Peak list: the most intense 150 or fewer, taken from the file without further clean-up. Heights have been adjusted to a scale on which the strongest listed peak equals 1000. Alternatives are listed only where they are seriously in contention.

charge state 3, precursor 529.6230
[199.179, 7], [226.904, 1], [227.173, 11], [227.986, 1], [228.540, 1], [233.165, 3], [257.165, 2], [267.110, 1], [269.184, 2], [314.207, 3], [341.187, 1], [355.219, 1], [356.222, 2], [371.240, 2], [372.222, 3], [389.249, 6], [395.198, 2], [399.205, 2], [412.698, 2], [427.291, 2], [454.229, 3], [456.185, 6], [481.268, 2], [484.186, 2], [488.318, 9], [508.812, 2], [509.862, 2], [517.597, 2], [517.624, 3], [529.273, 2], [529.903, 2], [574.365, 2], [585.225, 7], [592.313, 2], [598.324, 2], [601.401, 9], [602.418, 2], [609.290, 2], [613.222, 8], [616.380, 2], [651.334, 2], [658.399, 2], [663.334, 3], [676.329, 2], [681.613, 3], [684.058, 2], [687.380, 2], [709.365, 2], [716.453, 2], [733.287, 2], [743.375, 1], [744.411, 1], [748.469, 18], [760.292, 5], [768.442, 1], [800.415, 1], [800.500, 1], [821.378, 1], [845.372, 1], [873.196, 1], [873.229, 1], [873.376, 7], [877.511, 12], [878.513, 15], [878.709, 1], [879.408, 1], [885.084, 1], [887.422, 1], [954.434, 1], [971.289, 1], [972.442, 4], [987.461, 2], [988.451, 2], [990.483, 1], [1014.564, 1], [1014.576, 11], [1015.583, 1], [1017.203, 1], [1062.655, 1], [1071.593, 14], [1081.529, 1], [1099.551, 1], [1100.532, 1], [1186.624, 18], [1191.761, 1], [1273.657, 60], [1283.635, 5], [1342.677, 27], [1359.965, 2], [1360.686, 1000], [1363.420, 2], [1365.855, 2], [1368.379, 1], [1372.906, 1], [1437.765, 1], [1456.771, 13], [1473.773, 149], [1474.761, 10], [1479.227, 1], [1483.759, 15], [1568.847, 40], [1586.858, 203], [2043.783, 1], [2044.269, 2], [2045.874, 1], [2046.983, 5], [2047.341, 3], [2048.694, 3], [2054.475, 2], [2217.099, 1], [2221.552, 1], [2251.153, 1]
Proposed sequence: LISSDGHEFIVK(hib)R
Certainty: 85%
Lower-ranked matches: other (15%)
Modified residues: hydroxyisobutyrylation on K12; Formula: C71H115N19O22; Precursor mass error: +0.5 ppm; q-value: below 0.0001; From protein: Elongin-C (Eloc, P83940); Location: 21-33; Species: Mus musculus; Neutral mass: 1585.847 Da; Order not fixed by the main ion series: K12-R13
Assignments: 199.179 a(2), 227.173 b(2), 267.110 int. HE, 314.207 b(3), 371.240 y(2)-H2O, 372.222 y(2)-NH3, 389.249 y(2), 427.291 int. IVK(hib), 488.318 y(3), 574.365 int. FIVK(hib), 601.401 y(4), 748.469 y(5), 821.378 b(8)-H2O, 877.511 y(6), 1014.576 y(7), 1015.583 y(7) isotope, 1071.593 y(8), 1081.529 b(10)-H2O, 1099.551 b(10), 1186.624 y(9), 1273.657 y(10), 1342.677 y(11)-H2O, 1360.686 y(11), 1473.773 y(12), 1586.858 precursor

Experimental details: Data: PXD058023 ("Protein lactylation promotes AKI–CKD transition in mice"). The specimen is from Mus musculus. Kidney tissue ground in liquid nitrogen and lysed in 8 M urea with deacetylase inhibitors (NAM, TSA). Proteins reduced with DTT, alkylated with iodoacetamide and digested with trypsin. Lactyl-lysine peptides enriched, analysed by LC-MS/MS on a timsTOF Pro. Sample conditions: material: kidney. Digestion was done with trypsin. Instrument = timsTOF Pro. Where isotope peaks gave a fragment's charge, it was converted to its singly charged m/z.